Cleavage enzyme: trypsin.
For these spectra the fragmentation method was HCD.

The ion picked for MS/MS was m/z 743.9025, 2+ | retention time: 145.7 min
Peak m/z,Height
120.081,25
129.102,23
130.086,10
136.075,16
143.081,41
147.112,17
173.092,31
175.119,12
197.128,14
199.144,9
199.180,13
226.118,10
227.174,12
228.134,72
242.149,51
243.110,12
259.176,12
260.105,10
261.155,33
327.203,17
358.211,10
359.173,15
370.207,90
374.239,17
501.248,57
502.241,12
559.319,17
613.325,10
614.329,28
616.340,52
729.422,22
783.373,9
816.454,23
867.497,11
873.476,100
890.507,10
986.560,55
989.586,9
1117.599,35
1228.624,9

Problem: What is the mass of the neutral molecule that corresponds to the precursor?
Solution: First m/z − 1.00728, then × 2: 1485.790 Da.

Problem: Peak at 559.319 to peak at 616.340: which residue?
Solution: A difference of 57.021 is observed; it matches glycine (G), residue mass 57.021.

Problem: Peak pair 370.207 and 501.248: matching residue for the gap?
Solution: Between the peaks lies a gap of 131.041, matching methionine (M), for which the residue mass is 131.040.

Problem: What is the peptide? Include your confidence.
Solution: [+43.0058]-VVQMLGSLGGQINK, 99%

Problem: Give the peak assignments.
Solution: y1-H2O 129.102 | y1-NH3 130.086 | b1 143.081 | y1 147.112 | int(VQ) 228.134 | b2 242.149 | int(GGQ) 243.110 | int(QM) 260.105 | y2 261.155 | int(VQM) 359.173 | b3 370.207 | y3 374.239 | b4 501.248 | y5 559.319 | b5 614.329 | y6 616.340 | y7 729.422 | y8 816.454 | y9 873.476 | y10 986.560 | y11 1117.599 | y12-NH3 1228.624

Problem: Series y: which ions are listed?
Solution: y1, y2, y3, y5, y6, y7, y8, y9, y10 and y11.

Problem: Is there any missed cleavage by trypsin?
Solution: Zero.